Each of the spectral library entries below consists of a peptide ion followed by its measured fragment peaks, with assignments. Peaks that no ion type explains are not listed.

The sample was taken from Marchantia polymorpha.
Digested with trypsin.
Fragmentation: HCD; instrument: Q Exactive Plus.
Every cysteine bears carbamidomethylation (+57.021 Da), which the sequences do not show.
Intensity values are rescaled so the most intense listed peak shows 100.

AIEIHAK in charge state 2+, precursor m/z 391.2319
102.055: 2 (immonium E)
110.071: 14 (immonium H)
129.102: 12 (y1-H2O)
130.086: 5 (y1-NH3)
147.112: 7 (y1)
157.133: 100 (a2)
185.128: 20 (b2)
200.139: 2 (y2-H2O)
201.123: 1 (y2-NH3)
209.103: 9 (HA internal)
215.138: 4 (IE-CO internal)
218.150: 7 (y2)
243.134: 3 (IE internal)
251.150: 5 (IH internal)
290.166: 4 (y5-H2O^2+)
314.171: 2 (b3)
322.187: 2 (IHA internal)
337.197: 3 (y3-H2O)
355.208: 20 (y3)
362.181: 8 (EIH-H2O internal)
380.192: 19 (EIH internal)
451.228: 12 (EIHA internal)
468.292: 15 (y4)
579.324: 15 (y5-H2O)
597.334: 62 (y5)
710.419: 5 (y6)
Match probability: 99%

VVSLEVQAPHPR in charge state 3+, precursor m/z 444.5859
101.071: 4 (immonium Q)
102.055: 6 (immonium E)
159.112: 3 (VS-CO internal)
171.149: 100 (a2)
173.128: 68 (SL-CO internal)
175.118: 9 (y1)
183.112: 5 (SL-H2O internal)
187.107: 5 (VS internal)
199.143: 34 (b2)
201.123: 48 (SL internal)
207.124: 3 (PH-CO internal)
211.107: 6 (EV-H2O internal)
215.139: 4 (LE-CO internal)
228.133: 7 (VQ internal)
229.118: 3 (EV internal)
235.119: 3 (PH internal)
243.133: 7 (LE internal)
253.644: 3 (y4^2+)
255.145: 3 (y2-NH3)
268.165: 4 (b3-H2O)
272.171: 25 (y2)
286.175: 4 (b3)
330.165: 30 (SLE internal)
339.165: 8 (EVQ-H2O internal)
344.681: 5 (y6-NH3^2+)
357.176: 3 (EVQ internal)
402.726: 6 (y7^2+)
409.228: 3 (y3)
429.234: 7 (VSLE internal)
458.242: 6 (y8-H2O^2+)
467.248: 6 (y8^2+)
506.282: 55 (y4)
523.789: 3 (y9^2+)
567.305: 10 (y10^2+)
577.319: 37 (y5)
688.352: 8 (y6-NH3)
705.378: 50 (y6)
804.445: 28 (y7)
915.482: 3 (y8-H2O)
916.463: 3 (y8-NH3)
933.486: 30 (y8)
Match probability: 99%

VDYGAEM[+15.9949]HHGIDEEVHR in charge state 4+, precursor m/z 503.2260
101.071: 6 (GA-CO internal)
102.055: 6 (immonium E)
110.071: 17 (immonium H)
129.066: 4 (GA internal)
136.075: 100 (immonium Y)
175.119: 23 (y1)
187.107: 22 (a2)
215.102: 21 (b2)
221.090: 7 (YG internal)
251.102: 48 (DY-CO internal)
279.098: 6 (DY internal)
312.178: 7 (y2)
336.119: 5 (DYG internal)
411.246: 8 (y3)
540.287: 6 (y4)
544.910: 16 (y14^3+)
546.264: 10 (y9^2+)
599.263: 11 (y15^3+)
614.792: 8 (y10^2+)
669.329: 9 (y5)
688.309: 5 (y11^2+)
720.831: 8 (y12-CH4SO^2+)
743.827: 6 (y12-H2O^2+)
752.833: 5 (y12^2+)
756.353: 5 (y13-CH4SO^2+)
784.356: 12 (y6)
784.861: 25 (y14-CH4SO^2+)
788.348: 8 (y13^2+)
816.863: 27 (y14^2+)
954.463: 16 (y8)
1091.528: 9 (y9)
Match probability: 99%